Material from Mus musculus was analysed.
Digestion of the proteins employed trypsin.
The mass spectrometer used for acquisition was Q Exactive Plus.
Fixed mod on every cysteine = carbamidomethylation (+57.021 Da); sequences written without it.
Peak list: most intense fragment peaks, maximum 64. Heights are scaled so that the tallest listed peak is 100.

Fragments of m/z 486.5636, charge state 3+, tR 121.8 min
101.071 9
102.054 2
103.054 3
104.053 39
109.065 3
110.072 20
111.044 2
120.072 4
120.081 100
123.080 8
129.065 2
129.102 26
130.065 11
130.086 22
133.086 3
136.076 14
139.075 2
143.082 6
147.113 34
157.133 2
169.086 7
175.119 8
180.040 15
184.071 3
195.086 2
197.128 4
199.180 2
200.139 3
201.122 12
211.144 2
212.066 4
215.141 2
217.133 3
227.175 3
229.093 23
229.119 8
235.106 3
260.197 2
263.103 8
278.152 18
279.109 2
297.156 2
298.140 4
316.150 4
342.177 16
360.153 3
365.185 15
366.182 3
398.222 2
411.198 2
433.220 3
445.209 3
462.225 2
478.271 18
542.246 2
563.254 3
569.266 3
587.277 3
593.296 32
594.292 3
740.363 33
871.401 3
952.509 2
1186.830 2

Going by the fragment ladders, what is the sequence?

The precursor m/z of 486.5636 at charge 3+ translates to a neutral mass of 1456.669 Da.

y ladder (C-terminus first), start = water + proton (19.018):
y1 147.113: +128.095 = K
y2 278.152: +131.039 = M
y3 365.185: +87.033 = S
y4 478.271: +113.086 = L/I
y5 593.296: +115.025 = D
y6 740.363: +147.067 = F
y7 871.401: +131.038 = M
Last y ion to MH+: 586.28 = an unresolved gap

The b series goes from the N-terminus, and its starting value is a proton (1.007):
b2 229.093: +228.086 = a mass that would fit M + P, or N + N
b3 342.177: +113.084 = L/I
b(n) 587.277: +245.100 = a mass that would fit M + N

What the steps support is {228.086}L{245.100}MFDLSMK; they leave the rest open. L stands for leucine or isoleucine, which have the same mass.

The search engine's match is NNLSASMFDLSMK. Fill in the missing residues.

228.086: NN, 228.086 by calculation
245.100: SAS, 245.101 by calculation
Its calculated mass is 1456.669 Da, and the precursor gives 1456.669.

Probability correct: 99%
Explained peaks: {"104.053": "imm M", "120.081": "imm F", "129.102": "y1-H2O", "130.086": "y1-NH3", "147.113": "y1", "201.122": "int(LS)", "212.066": "b2-NH3", "229.093": "b2", "229.119": "int(DL)", "235.106": "int(FD-CO)", "263.103": "int(FD)", "278.152": "y2", "298.140": "int(DLS-H2O)", "316.150": "int(DLS)", "342.177": "b3", "365.185": "y3", "411.198": "b4-H2O", "478.271": "y4", "569.266": "b6-H2O", "587.277": "b6", "593.296": "y5", "740.363": "y6", "871.401": "y7"}